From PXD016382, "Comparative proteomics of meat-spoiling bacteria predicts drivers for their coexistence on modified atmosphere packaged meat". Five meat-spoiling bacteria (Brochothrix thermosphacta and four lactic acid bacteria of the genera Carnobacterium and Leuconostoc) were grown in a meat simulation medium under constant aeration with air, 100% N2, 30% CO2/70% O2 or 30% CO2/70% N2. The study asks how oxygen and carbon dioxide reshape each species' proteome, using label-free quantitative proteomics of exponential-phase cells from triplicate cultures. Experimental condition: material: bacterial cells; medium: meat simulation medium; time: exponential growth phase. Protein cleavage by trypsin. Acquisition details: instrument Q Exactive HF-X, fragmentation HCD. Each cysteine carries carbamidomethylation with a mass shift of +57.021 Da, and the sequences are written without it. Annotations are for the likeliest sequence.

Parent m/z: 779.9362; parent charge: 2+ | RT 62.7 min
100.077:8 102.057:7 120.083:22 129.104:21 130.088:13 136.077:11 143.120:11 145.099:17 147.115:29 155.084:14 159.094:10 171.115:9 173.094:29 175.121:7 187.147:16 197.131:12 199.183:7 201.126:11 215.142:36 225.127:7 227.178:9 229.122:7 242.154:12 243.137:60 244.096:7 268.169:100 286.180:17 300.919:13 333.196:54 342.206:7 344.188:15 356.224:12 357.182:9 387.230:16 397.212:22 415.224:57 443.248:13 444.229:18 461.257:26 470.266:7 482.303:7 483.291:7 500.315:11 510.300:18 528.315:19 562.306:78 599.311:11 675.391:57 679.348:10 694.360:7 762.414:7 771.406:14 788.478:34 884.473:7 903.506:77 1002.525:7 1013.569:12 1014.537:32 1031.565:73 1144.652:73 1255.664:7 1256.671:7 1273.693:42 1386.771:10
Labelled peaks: [(268.169, "b3-H2O"), (562.306, "y4"), (903.506, "y7"), (1031.565, "y8"), (1144.652, "y9"), (243.137, "int(LE)"), (415.224, "b4"), (675.391, "y5"), (333.196, "y2"), (1273.693, "y10"), (215.142, "int(TL)"), (788.478, "y6"), (1014.537, "y8-NH3"), (147.115, "y1"), (173.094, "b2"), (461.257, "y3"), (397.212, "b4-H2O"), (129.104, "y1-H2O"), (528.315, "b5"), (444.229, "y3-NH3"), (510.300, "b5-H2O"), (286.180, "b3"), (145.099, "a2"), (387.230, "a4"), (187.147, "int(TL-CO)"), (344.188, "int(TLE)"), (155.084, "b2-H2O"), (130.088, "y1-NH3"), (443.248, "y7-H2O²⁺"), (356.224, "int(LEL)"), (242.154, "int(LQ)"), (197.131, "int(TL-H2O)"), (201.126, "int(DI-CO)"), (500.315, "a5"), (159.094, "imm. W"), (1386.771, "y11"), (357.182, "int(LQD)"), (227.178, "int(IL)"), (229.122, "int(DI)"), (1256.671, "y10-NH3"), (470.266, "int(LQDI)"), (225.127, "int(LE-H2O)"), (102.057, "imm. E"), (244.096, "int(QD)"), (342.206, "int(DIL)"), (199.183, "int(IL-CO)")]
Likeliest peptide: ATLELQDILTQWK [confident]
Chemical formula: C71H115N17O22
Calculated mass: 1557.8403 Da
Mass error: +11.3 ppm
Bond coverage: 11 of 12
From protein: ABC transporter ATP-binding protein (RAK27_16185, A0AAW9JUG1)
Position in protein: 175-187
Measured neutral mass: 1557.858 Da
Order not shown by the fragments: A1-T2